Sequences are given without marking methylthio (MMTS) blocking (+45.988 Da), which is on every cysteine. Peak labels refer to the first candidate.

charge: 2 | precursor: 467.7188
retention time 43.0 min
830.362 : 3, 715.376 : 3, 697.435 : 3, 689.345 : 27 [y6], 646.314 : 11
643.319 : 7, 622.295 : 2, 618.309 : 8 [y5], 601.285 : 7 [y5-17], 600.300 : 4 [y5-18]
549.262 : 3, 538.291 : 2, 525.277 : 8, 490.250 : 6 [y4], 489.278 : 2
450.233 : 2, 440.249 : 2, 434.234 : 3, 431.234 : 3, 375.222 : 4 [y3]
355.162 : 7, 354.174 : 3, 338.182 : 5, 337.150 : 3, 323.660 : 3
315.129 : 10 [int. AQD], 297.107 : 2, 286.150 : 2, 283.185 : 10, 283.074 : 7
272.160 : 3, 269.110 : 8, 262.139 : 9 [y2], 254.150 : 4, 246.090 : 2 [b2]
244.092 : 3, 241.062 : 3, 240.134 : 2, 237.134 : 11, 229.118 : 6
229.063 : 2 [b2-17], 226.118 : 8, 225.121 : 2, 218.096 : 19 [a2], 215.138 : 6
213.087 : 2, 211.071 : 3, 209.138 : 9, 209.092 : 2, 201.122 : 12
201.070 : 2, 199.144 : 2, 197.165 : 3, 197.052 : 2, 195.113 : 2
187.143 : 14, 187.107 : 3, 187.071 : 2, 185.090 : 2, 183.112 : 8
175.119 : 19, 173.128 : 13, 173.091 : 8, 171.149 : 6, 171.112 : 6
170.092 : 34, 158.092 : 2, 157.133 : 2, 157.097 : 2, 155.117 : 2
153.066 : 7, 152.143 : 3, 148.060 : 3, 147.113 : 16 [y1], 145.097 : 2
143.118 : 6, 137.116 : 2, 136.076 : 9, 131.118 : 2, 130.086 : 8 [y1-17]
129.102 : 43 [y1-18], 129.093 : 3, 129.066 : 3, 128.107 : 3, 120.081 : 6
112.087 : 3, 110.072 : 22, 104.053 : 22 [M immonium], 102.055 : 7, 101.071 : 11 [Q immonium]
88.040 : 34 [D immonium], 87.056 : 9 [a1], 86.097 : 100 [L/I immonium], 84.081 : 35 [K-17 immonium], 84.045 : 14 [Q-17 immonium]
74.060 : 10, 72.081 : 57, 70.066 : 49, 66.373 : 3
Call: NMAQDIDK (prob. 99%)
PTMs: none | Chemical formula: C37H63N11O15S | Matched intensity: 43% | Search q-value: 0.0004 | Protein: Bud site selection protein 4 (BUD4, P47136) | Position in protein: 128-135 | Taxon: Saccharomyces cerevisiae | Order not fixed by the main ion series: N1-M2

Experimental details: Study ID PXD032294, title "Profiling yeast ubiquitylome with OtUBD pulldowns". Sample: Saccharomyces cerevisiae. Sample details: material: whole cell lysate, affinity pulldown eluate; medium: YPD; time: mid-exponential phase. Digestion: trypsin. The experiment used Q Exactive as its mass spectrometer.